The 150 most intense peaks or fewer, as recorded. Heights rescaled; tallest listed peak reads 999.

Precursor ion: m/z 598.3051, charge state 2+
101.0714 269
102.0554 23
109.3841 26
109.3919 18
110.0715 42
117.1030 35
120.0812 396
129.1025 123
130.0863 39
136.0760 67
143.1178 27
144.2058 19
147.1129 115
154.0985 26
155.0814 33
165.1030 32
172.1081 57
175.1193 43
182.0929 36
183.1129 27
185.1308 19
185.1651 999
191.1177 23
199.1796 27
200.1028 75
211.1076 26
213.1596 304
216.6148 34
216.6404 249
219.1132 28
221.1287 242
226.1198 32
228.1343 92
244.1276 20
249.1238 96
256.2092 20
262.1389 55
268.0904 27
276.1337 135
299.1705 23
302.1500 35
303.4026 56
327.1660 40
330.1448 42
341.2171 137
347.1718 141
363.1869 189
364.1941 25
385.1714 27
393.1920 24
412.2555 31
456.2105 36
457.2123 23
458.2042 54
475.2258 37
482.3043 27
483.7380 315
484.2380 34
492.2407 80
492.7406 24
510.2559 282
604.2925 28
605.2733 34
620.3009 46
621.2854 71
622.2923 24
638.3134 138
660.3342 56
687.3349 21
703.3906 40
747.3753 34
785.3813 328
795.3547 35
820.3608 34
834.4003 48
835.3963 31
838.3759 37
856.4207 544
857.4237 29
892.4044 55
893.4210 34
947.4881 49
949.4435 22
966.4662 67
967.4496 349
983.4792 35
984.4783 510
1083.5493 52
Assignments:
102.0554 Imm-E
120.0812 Imm-F
129.1025 y_1-H2O
130.0863 y_1-NH3
147.1129 y_1
221.1287 a_2
249.1238 b_2
660.3342 y_6
747.3753 y_7
834.4003 y_8
835.3963 y_8 13C
893.4210 b_8
947.4881 y_9
Peptide call: TFLSSPMEVGK - highly likely
PTMs: none
Chemical formula: C53H86N12O17S
Calculated monoisotopic mass: 1194.5955 Da
Explained intensity: 15%
Neutral mass: 1194.596 Da
Stretches of unproven order: T1-F2, P6-E8, V9-G10
Further peaks fit a co-eluting peptide: LVQAFQFTDK (2+), giving b_2 213.1596, y_2 262.1389, b_3 341.2171, y_3 363.1869, b_4 412.2555, y_4 510.2559, y_5 638.3134, y_6 785.3813, y_7 856.4207, y_8 984.4783, y_9 1083.5493

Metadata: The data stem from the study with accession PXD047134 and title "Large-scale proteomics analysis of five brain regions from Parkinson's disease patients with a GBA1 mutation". The sample was sourced from Homo sapiens. Tissue lysed in 5% SDS, S-Trap digestion with trypsin, nanoUPLC C18 (T3 HSS) 150 min gradient, Q Exactive HFX, data-dependent acquisition Top20. Experimental condition: material: brain tissue; clinical group: idiopathic Parkinson's disease. The peptides result from digestion with trypsin. Note that fragmentation was by HCD.